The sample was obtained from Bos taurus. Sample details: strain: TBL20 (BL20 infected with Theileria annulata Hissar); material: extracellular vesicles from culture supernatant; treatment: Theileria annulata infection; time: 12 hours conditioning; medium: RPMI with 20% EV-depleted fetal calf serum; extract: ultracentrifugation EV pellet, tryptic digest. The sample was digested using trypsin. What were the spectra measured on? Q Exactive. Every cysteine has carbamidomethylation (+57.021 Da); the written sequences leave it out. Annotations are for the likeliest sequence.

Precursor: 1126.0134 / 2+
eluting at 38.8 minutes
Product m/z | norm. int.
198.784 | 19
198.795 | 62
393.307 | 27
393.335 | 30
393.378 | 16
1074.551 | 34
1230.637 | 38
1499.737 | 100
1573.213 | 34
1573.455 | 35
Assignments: y17 (1499.737), y14 (1230.637), y12 (1074.551)
Best match: TTCSSGSAPGDGVGAGPLGSSSSVR
ID confidence: toss-up
Other possibilities: none